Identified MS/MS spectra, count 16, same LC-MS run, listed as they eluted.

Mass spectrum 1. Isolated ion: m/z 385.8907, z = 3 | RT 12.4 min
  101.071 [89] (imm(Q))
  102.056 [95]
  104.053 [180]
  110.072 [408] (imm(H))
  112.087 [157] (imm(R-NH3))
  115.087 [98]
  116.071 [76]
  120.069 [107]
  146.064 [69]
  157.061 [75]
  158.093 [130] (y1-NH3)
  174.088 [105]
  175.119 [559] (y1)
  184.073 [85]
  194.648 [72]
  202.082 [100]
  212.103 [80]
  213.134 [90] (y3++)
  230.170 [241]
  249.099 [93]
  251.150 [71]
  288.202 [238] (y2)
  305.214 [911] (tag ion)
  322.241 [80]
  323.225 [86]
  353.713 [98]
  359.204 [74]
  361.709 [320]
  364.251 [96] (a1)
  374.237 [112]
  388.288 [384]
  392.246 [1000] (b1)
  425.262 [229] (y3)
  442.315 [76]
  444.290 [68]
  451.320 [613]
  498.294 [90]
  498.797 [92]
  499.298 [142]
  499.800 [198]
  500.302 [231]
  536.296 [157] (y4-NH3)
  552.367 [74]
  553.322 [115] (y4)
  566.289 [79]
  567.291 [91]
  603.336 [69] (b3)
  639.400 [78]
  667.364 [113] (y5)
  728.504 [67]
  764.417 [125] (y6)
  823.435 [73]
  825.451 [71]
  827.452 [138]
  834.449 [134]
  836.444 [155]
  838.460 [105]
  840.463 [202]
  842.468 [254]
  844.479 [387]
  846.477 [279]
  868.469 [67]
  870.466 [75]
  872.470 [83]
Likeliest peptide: [TMTpro]-SPNQHIR - confident, 99%
Precursor error: +1.9 ppm; Intensity explained: 40%; Bonds covered: 6 of 6

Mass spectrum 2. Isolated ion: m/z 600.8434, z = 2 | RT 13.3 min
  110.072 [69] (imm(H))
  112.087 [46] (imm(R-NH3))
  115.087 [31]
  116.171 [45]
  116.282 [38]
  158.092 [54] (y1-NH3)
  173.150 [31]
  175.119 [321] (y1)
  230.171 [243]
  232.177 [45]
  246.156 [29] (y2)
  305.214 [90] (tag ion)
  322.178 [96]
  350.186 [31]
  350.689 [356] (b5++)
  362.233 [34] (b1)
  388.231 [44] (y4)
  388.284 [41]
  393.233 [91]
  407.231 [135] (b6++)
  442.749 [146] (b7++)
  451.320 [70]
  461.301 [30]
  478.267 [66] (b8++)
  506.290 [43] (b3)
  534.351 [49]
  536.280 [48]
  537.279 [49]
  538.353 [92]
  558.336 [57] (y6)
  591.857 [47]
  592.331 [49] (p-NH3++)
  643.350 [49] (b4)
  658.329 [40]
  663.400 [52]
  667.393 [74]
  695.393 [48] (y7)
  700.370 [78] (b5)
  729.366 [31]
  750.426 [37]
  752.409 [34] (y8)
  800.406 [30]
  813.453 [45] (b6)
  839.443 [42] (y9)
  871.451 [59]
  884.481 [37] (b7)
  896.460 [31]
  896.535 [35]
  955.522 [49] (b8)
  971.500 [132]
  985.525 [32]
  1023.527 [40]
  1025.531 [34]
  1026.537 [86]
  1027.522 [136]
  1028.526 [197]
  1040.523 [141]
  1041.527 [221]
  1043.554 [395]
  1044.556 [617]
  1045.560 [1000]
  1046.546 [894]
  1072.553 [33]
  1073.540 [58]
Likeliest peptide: [TMTpro]-GSGHGIAAAR - confident, 99%
Precursor error: +2.2 ppm; Intensity explained: 26%; Bonds covered: 9 of 9

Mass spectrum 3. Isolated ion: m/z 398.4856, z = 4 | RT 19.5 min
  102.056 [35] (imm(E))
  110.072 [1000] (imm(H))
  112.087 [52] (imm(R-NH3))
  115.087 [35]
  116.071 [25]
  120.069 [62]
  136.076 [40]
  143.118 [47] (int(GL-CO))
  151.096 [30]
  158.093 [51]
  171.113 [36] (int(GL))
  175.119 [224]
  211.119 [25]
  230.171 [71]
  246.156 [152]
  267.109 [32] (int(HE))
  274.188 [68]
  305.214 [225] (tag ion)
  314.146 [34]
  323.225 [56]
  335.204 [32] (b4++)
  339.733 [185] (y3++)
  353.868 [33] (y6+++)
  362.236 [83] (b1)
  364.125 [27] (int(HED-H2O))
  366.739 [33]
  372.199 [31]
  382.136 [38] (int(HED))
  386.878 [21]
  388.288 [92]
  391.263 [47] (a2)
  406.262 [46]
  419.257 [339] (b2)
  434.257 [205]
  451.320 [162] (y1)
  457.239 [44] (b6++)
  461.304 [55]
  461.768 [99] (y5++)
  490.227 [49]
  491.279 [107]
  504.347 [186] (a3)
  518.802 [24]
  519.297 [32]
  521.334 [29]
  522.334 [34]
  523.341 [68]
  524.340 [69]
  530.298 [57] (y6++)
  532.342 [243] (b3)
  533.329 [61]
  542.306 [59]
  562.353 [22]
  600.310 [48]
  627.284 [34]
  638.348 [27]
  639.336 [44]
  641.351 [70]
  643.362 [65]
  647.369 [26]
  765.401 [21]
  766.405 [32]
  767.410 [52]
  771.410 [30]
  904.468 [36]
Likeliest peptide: [TMTpro]-GGLHEDARK[TMTpro] - confident, 98%
Precursor error: -0.1 ppm; Intensity explained: 56%; Bonds covered: 6 of 8

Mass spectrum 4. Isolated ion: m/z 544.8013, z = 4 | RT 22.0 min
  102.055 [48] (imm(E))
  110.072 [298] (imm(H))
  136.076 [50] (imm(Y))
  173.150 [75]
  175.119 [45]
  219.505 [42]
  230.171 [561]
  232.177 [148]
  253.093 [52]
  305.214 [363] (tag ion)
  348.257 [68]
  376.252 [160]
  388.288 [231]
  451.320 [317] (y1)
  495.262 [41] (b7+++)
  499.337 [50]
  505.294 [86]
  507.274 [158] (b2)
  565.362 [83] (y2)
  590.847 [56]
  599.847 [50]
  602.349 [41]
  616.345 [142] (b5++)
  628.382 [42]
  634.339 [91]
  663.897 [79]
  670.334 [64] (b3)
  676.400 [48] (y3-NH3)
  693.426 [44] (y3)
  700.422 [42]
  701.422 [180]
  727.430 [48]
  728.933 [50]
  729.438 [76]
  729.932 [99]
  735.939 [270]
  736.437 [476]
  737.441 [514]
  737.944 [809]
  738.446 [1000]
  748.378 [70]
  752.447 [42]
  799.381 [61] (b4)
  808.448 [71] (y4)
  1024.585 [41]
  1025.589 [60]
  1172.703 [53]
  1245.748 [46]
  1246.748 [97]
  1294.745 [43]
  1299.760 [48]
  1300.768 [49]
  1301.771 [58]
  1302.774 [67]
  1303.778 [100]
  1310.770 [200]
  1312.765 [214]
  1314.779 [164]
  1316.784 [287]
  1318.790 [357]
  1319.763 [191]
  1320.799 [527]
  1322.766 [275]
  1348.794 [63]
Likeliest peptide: [TMTpro]-SDYEK[TMTpro]HDQNK[TMTpro] - fairly confident, 90%
Precursor error: +0.9 ppm; Intensity explained: 17%; Bonds covered: 8 of 9

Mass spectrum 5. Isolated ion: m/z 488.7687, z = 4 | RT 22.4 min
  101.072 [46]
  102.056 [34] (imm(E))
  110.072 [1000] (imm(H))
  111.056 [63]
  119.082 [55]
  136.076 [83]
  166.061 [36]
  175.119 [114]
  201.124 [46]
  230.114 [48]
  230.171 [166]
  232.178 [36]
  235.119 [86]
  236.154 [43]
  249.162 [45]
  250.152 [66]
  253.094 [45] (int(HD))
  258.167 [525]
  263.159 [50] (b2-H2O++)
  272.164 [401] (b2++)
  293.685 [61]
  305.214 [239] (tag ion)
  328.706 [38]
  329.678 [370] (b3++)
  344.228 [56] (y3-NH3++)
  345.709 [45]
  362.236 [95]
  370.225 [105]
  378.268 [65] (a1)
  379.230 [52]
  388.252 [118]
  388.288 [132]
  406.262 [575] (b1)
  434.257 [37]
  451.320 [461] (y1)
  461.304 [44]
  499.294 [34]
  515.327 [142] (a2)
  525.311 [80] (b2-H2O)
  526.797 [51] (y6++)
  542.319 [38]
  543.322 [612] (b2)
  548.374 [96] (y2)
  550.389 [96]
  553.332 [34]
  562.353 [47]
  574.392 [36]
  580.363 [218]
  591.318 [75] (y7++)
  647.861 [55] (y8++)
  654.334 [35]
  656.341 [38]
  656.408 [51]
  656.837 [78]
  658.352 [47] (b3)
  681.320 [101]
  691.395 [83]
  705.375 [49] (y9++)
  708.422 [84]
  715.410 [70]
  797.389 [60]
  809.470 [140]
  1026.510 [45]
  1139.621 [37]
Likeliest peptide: [TMTpro]-THDLETC[Carbamidomethyl]SRPK[TMTpro] - confident, 98%
Precursor error: +0.7 ppm; Intensity explained: 56%; Bonds covered: 7 of 10

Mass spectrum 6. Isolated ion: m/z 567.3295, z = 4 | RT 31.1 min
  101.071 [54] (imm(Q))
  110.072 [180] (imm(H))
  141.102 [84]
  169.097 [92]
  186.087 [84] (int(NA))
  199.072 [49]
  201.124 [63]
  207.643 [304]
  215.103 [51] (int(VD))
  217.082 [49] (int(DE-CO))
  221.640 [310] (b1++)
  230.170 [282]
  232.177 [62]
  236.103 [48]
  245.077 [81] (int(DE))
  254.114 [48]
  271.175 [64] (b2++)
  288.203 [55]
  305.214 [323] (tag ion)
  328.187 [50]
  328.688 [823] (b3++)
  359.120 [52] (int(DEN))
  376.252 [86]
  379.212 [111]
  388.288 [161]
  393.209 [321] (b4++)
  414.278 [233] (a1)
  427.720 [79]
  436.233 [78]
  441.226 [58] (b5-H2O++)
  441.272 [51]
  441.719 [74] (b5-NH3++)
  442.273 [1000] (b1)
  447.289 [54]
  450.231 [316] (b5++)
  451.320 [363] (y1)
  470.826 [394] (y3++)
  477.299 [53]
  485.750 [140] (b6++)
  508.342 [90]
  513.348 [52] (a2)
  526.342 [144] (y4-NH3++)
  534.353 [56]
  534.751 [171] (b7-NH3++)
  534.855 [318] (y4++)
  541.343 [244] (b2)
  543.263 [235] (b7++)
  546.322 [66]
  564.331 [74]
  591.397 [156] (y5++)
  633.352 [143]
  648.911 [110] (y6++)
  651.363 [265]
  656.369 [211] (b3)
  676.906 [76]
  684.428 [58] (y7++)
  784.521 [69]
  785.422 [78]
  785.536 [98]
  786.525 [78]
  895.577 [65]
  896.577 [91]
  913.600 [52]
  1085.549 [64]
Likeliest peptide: [TMTpro]-HVDENADIQGK[TMTpro]K[TMTpro] - confident, 99%
Precursor error: -0.4 ppm; Intensity explained: 68%; Bonds covered: 10 of 11

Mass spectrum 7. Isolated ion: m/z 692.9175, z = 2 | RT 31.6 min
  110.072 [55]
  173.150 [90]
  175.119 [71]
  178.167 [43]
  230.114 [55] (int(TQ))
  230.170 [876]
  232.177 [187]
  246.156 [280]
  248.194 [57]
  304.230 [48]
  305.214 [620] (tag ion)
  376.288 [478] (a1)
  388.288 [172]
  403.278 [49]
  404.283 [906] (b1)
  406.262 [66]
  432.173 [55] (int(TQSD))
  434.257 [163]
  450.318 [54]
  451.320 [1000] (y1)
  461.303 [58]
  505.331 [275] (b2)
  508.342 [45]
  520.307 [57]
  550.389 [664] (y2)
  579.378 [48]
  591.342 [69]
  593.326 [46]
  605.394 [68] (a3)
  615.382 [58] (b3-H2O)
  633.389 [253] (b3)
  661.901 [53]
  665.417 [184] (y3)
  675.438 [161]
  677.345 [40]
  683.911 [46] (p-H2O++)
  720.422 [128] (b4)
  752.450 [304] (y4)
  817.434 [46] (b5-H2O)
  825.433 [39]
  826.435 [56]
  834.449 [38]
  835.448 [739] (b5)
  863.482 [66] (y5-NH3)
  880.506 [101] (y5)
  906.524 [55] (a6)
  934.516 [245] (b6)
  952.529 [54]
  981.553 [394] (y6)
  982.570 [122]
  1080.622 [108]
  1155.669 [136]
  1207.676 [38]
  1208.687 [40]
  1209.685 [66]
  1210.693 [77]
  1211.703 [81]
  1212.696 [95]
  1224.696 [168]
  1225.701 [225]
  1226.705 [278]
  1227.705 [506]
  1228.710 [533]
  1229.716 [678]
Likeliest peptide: [TMTpro]-VTQSDVK[TMTpro] - confident, 99%
Precursor error: -1.0 ppm; Intensity explained: 52%; Bonds covered: 6 of 6

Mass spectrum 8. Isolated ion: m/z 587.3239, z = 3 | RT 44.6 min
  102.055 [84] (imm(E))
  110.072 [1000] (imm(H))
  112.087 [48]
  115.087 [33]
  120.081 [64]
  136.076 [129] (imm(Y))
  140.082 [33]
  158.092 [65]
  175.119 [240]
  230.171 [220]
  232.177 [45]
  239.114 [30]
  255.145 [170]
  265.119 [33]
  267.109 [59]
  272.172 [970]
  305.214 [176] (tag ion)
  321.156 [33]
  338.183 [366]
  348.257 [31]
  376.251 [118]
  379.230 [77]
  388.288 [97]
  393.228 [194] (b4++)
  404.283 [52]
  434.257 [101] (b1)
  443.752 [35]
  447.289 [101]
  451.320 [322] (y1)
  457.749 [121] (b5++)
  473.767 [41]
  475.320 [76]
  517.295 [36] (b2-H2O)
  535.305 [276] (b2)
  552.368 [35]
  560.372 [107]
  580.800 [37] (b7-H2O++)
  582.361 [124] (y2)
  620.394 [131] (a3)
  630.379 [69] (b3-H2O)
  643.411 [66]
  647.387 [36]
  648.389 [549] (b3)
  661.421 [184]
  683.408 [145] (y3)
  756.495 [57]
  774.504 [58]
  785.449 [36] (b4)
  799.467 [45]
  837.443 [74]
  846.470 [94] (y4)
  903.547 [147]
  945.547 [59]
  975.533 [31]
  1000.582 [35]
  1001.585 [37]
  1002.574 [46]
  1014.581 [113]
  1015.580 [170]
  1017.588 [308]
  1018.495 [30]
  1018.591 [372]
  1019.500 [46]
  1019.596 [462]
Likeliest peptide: [TMTpro]-ETLHEYTMK[TMTpro] - confident, 99%
Precursor error: +1.5 ppm; Intensity explained: 39%; Bonds covered: 8 of 8
Looks chimeric with: [TMTpro]-AALTIEPR, charge 2, m/z 587.86; its peaks: y1 = 175.119, y2 = 272.172, b2 = 447.289, b3 = 560.372, b4 = 661.421, b5 = 774.504, y7 = 799.467, b6 = 903.547

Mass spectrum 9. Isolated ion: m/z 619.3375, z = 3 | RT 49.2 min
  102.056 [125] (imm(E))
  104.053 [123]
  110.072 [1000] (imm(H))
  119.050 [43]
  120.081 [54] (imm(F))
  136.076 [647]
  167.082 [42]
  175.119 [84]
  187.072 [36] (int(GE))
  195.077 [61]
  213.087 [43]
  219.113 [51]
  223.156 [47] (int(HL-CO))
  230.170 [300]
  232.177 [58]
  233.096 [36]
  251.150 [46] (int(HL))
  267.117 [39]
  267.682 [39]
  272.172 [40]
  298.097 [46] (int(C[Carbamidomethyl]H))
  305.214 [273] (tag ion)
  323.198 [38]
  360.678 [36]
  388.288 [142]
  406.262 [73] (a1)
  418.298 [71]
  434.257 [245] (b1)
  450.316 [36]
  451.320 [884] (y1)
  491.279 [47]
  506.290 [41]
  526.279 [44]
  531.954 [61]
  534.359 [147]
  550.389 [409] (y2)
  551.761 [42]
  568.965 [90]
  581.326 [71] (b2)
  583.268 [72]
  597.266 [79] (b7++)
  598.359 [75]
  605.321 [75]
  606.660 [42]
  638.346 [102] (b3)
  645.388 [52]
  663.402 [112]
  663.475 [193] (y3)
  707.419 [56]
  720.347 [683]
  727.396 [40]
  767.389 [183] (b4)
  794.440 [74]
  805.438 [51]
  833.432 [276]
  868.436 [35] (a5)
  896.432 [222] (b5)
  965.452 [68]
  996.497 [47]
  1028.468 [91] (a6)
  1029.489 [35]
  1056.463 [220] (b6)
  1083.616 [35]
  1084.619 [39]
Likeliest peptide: [TMTpro]-EFGEEC[Carbamidomethyl]HLVK[TMTpro] - confident, 99%
Precursor error: +6.0 ppm; Intensity explained: 51%; Bonds covered: 9 of 9

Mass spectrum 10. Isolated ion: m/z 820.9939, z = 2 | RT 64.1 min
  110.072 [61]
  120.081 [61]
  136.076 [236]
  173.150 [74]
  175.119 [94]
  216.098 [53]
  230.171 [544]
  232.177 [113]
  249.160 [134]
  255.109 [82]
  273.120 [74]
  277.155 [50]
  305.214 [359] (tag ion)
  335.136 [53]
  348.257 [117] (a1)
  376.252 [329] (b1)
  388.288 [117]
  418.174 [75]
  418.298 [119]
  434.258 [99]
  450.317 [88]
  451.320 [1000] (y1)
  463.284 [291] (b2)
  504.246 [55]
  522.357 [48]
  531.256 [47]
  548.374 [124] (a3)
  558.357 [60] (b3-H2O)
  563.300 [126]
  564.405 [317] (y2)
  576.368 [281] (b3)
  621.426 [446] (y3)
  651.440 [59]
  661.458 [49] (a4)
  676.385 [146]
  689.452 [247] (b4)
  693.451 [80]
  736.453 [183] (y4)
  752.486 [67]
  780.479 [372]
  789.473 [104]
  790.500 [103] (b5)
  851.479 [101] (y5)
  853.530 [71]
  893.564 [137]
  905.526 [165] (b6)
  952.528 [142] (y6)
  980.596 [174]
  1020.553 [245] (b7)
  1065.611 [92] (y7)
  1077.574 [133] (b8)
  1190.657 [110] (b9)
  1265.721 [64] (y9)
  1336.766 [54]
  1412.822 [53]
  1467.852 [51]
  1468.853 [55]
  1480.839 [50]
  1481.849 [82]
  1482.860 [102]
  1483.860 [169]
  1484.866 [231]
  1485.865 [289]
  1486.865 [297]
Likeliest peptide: [TMTpro]-ASLLTDDGIK[TMTpro] - confident, 99%
Precursor error: +5.5 ppm; Intensity explained: 50%; Bonds covered: 9 of 9

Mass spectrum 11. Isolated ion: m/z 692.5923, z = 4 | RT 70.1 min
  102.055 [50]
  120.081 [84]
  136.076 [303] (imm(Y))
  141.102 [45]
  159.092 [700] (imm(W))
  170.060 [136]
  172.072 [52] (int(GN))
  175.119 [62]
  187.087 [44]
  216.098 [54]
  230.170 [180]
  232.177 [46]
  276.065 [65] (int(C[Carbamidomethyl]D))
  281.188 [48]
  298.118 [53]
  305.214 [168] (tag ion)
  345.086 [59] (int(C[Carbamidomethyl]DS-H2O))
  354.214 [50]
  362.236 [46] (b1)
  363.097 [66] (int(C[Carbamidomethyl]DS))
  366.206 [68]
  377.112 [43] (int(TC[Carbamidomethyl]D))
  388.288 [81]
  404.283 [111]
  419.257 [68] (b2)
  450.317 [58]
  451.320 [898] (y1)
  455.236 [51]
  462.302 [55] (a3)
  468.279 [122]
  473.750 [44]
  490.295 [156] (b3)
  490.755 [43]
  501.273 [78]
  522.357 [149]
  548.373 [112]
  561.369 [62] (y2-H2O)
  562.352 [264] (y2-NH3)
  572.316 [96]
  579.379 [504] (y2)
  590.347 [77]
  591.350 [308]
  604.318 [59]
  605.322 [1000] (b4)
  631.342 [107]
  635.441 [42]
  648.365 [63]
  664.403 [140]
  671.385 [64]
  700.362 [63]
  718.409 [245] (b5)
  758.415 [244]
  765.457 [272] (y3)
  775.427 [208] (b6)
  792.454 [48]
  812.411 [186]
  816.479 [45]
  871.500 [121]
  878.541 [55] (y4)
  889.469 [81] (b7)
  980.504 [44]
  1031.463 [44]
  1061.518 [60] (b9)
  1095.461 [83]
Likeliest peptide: [TMTpro]-GGADLGNGDTTC[Carbamidomethyl]DSYTLWQK[TMTpro] - confident, 99%
Precursor error: -0.5 ppm; Intensity explained: 60%; Bonds covered: 12 of 19

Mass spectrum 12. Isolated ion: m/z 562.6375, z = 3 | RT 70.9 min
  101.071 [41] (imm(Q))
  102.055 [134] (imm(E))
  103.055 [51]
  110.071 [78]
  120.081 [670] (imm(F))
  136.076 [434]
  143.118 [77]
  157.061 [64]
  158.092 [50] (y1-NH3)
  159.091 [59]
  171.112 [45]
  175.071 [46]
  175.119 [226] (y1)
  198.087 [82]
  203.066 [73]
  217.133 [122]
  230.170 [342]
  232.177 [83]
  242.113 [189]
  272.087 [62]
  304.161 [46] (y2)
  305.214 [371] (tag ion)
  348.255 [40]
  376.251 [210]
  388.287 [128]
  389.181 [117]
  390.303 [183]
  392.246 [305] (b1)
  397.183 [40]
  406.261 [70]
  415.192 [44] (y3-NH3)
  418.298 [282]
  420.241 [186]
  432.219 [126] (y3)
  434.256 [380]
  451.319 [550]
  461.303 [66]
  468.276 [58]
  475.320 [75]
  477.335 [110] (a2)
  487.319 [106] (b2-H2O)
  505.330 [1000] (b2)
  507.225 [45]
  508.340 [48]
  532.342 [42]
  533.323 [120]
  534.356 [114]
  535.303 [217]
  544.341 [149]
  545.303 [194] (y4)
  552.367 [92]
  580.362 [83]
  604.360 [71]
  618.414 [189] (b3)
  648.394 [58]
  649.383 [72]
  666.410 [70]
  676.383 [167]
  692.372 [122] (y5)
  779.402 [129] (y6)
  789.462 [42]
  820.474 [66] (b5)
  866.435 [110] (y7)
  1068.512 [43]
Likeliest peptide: [TMTpro]-SLLSDSSFIQER - confident, 99%
Precursor error: -3.0 ppm; Intensity explained: 42%; Bonds covered: 10 of 11

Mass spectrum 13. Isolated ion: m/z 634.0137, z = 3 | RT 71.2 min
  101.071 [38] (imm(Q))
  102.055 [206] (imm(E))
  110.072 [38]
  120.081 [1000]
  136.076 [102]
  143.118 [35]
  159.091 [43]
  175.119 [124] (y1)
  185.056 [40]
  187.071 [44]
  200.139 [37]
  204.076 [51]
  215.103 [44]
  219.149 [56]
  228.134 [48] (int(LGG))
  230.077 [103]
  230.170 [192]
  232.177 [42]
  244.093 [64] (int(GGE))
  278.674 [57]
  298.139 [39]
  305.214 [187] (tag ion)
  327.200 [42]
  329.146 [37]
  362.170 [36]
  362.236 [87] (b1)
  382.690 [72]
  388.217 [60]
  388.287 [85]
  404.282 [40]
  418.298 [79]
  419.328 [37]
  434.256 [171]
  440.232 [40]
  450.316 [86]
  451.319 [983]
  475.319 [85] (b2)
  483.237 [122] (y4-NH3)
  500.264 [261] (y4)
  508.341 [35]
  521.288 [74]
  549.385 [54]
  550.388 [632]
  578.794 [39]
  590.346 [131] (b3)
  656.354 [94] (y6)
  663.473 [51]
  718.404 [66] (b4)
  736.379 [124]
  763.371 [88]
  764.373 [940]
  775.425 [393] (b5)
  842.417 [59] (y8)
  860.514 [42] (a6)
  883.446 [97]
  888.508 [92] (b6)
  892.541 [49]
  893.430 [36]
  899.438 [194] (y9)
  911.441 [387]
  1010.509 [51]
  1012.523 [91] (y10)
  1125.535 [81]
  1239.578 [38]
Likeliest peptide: [TMTpro]-GLDQGILGGEGVPPMR - confident, 99%
Precursor error: -0.8 ppm; Intensity explained: 27%; Bonds covered: 11 of 15
Looks chimeric with: [TMTpro]-ESNEFVDNLVK[TMTpro], charge 3, m/z 634.69; its peaks: y1 = 451.319, b2 = 521.288, y2 = 550.388, y3 = 663.473, b4 = 764.373, y5 = 892.541, b5 = 911.441, b6 = 1010.509, b7 = 1125.535, b8 = 1239.578

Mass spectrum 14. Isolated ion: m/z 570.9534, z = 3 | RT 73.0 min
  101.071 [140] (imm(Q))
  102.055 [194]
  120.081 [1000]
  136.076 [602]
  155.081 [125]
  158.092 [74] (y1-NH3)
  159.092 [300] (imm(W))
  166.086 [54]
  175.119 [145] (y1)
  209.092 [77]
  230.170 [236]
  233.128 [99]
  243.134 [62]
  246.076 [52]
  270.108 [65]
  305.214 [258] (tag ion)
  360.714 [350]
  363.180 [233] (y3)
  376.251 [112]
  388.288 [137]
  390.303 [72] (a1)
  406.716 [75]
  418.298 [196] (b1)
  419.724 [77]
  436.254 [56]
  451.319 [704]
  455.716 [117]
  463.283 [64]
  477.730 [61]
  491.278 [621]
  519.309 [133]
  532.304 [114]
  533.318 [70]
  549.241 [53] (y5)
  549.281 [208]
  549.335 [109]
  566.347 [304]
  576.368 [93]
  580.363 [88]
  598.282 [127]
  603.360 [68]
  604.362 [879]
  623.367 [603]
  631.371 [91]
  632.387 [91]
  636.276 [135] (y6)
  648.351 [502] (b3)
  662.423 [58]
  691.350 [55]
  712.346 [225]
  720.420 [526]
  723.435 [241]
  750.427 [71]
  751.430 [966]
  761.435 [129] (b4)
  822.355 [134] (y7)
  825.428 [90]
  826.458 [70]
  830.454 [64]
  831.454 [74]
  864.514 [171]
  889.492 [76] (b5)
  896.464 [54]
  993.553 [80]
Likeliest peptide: [TMTpro]-IDDLQWSADGMR - confident, 99%
Precursor error: +0.9 ppm; Intensity explained: 19%; Bonds covered: 8 of 11
Looks chimeric with: [TMTpro]-ADLFLEPGDK[TMTpro], charge 3, m/z 571.66; its peaks: y1 = 451.319, b2 = 491.278, y2 = 566.347, b3 = 604.362, y3 = 623.367, y4 = 720.420, b4 = 751.430, b5 = 864.514, b6 = 993.553

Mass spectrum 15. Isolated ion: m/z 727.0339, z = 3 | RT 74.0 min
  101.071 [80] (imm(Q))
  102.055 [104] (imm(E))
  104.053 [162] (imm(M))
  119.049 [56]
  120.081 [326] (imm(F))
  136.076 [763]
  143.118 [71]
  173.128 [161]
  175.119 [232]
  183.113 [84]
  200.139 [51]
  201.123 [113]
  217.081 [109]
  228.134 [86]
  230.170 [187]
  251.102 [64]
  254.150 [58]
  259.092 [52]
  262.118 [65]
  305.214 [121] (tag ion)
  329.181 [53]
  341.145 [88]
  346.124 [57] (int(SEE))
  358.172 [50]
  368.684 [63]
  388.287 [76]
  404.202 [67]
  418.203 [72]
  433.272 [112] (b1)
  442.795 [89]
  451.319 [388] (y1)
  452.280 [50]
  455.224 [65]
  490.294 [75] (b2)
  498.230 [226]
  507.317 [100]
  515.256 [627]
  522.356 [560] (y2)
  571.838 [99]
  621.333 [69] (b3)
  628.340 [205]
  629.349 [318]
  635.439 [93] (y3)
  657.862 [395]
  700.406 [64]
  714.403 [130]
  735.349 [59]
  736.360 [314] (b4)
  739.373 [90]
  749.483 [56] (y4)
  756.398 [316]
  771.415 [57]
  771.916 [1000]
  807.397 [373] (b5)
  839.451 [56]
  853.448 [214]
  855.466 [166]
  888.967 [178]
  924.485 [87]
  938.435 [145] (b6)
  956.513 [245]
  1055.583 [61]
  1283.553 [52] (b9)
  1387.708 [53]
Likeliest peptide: [TMTpro]-QGMDAMSEEFNIAK[TMTpro] - fairly confident, 90%
Precursor error: -6.8 ppm; Intensity explained: 29%; Bonds covered: 11 of 13

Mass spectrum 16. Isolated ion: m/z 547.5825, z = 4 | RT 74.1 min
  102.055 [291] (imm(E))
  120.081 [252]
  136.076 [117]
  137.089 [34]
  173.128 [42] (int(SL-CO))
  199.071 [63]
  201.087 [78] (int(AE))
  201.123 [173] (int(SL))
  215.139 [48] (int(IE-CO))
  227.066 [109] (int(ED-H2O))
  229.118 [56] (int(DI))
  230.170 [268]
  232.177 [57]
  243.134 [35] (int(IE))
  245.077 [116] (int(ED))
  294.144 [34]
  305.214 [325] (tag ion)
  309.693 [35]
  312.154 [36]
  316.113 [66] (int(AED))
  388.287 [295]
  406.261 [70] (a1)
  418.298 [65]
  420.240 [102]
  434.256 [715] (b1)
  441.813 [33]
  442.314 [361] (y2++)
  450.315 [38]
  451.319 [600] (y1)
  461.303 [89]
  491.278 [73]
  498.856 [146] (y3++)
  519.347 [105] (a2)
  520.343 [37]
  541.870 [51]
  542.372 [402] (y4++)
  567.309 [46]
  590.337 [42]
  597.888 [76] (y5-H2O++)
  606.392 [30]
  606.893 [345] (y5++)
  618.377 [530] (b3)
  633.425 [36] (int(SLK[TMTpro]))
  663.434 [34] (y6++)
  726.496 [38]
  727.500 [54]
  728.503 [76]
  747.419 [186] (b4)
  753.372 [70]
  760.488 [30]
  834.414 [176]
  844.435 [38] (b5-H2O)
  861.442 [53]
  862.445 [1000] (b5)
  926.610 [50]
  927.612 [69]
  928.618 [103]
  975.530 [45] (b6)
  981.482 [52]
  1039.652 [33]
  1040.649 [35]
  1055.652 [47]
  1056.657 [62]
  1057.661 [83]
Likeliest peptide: [TMTpro]-ELAEDIESLK[TMTpro]K[TMTpro] - confident, 99%
Precursor error: +1.3 ppm; Intensity explained: 68%; Bonds covered: 9 of 10

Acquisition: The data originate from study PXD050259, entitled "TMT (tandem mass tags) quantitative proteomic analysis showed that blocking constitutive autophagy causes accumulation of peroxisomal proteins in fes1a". The origin of the sample is Arabidopsis thaliana. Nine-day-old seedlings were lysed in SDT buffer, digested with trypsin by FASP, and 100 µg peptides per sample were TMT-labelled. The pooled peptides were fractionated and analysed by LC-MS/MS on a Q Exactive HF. Recorded for this sample: material: seedlings; medium: MS solid medium. Cleaved with trypsin. Mass spectrometer: Q Exactive HF. Fragmentation method: HCD.